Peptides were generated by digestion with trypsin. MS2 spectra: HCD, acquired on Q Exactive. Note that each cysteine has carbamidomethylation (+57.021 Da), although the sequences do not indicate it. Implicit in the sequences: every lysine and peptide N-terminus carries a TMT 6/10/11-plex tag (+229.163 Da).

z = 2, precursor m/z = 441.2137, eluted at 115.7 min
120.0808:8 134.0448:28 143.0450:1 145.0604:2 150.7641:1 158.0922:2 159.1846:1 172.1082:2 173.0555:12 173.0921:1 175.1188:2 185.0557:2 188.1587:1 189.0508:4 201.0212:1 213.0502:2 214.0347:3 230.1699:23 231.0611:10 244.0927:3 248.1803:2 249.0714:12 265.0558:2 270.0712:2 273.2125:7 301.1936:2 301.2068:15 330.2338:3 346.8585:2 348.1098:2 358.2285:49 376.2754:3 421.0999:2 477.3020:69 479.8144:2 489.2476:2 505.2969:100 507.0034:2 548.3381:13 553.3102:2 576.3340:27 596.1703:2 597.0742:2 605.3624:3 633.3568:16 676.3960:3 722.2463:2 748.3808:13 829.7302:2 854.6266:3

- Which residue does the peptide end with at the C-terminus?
  Residue: aspartate (D).

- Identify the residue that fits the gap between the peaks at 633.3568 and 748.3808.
  Measured gap 115.0240 versus residue mass 115.0269: a match to aspartate (D).

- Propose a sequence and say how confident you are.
    AGFAGDD [very high, 98%]

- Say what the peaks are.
  y1 134.0448, y2 249.0714, b1 301.2068, b2 358.2285, b3 505.2969, b4 576.3340, b5 633.3568, b6 748.3808, y2-H2O 231.0611, a1 273.2125, a2 330.2338, a3 477.3020, a4 548.3381, a5 605.3624, int. GD-CO 145.0604, int. GD 173.0555, int. AGD 244.0927, imm(F) 120.0808, intact tag 230.1699